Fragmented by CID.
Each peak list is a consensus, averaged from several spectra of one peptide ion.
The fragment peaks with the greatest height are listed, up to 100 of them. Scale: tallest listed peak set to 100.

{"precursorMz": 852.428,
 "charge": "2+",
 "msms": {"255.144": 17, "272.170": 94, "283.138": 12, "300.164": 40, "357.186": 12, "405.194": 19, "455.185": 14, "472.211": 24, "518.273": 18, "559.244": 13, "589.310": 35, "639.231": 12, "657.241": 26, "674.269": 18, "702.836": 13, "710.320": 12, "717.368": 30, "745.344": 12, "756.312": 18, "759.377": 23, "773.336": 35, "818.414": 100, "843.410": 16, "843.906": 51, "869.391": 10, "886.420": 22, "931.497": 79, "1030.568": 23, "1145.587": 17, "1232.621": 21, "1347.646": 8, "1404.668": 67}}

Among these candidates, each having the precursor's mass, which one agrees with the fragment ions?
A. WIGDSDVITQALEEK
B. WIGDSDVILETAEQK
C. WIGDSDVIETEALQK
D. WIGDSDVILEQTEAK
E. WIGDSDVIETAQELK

A, i.e. WIGDSDVITQALEEK. Matched b and y ion counts: 20 for A, 16 for B, 16 for C, 16 for D and 16 for E.

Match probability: 99%
Peaks accounted for: 818.414 -> y7, 272.170 -> a2, 931.497 -> y8, 1404.668 -> y13, 843.906 -> prec-NH3^2+, 300.164 -> b2, 773.336 -> b7, 589.310 -> y5, 717.368 -> y6, 472.211 -> b4, 759.377 -> y14^2+, 1030.568 -> y9, 886.420 -> b8, 1232.621 -> y11, 405.194 -> y3, 674.269 -> b6, 518.273 -> y4, 1145.587 -> y10, 843.410 -> prec-H2O^2+, 559.244 -> b5, 702.836 -> y13^2+, 745.344 -> a7, 357.186 -> b3, 1347.646 -> y12